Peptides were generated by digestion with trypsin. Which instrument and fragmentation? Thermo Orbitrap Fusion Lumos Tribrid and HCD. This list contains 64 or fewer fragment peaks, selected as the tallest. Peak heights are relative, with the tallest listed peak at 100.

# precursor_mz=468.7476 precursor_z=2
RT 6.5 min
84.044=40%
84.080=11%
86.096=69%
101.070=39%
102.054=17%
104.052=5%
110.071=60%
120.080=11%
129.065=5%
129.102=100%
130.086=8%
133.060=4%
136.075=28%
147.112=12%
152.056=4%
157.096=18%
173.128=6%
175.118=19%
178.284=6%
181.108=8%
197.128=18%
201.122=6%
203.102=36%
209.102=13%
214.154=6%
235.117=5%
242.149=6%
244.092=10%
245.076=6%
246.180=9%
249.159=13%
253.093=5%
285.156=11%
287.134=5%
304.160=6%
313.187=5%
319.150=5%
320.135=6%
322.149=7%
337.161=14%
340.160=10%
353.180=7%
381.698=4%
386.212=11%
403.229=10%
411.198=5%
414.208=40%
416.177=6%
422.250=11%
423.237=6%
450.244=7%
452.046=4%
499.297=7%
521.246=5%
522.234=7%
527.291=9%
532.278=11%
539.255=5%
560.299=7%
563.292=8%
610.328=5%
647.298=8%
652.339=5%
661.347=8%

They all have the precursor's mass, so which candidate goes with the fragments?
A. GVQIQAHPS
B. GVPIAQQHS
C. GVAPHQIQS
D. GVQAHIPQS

GVQIQAHPS, option A.

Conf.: 99%
Annotation: y(2) 203.102, y(3) 340.160, y(4) 411.198, y(5) 539.255, y(6) 652.339, b(2) 157.096, b(3) 285.156, y(3)-18 322.149, y(5)-18 521.246, y(5)-17 522.234, y(7)-18^2+ 381.698, a(2) 129.102, IQA internal 313.187, QAH internal 337.161, IQAH internal 450.244, imm Q-17 84.044, imm L/I 86.096, imm Q 101.070, imm H 110.071